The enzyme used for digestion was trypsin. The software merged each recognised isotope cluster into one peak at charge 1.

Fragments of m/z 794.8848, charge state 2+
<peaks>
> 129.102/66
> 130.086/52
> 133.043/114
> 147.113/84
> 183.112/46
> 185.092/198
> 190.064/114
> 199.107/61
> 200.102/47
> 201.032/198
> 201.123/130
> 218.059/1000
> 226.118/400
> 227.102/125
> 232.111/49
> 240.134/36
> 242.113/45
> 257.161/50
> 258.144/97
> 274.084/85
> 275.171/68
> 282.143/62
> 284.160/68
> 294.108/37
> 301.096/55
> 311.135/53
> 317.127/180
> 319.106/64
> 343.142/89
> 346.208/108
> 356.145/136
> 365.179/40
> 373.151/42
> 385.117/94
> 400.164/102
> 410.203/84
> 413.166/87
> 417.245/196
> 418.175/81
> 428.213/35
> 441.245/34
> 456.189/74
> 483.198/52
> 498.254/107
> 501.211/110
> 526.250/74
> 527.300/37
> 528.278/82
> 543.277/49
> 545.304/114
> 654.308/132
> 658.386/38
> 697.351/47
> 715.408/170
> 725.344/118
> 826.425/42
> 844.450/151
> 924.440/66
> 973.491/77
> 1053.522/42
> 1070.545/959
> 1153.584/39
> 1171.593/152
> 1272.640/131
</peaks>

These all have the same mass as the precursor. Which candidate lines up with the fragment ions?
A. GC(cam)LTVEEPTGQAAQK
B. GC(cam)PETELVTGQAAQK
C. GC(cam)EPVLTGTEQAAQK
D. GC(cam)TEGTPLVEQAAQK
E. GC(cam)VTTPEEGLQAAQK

Result: E, GC(cam)VTTPEEGLQAAQK.

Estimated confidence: 0.99
Annotation: [(129.102, "y1-H2O"), (130.086, "y1-NH3"), (133.043, "immonium C(cam)"), (147.113, "y1"), (183.112, "internal VT-H2O"), (190.064, "a2"), (199.107, "internal TP"), (200.102, "internal QA"), (201.123, "internal VT"), (218.059, "b2"), (227.102, "internal PE"), (257.161, "y2-H2O"), (258.144, "y2-NH3"), (275.171, "y2"), (317.127, "b3"), (346.208, "y3"), (356.145, "internal PEE"), (400.164, "b4-H2O"), (413.166, "internal PEEG"), (417.245, "y4"), (418.175, "b4"), (428.213, "internal EGLQ"), (501.211, "b5-H2O"), (526.250, "internal PEEGL"), (528.278, "y5-NH3"), (545.304, "y5"), (654.308, "internal PEEGLQ"), (658.386, "y6"), (715.408, "y7"), (844.450, "y8"), (973.491, "y9"), (1053.522, "y10-NH3"), (1070.545, "y10"), (1153.584, "y11-H2O"), (1171.593, "y11"), (1272.640, "y12")]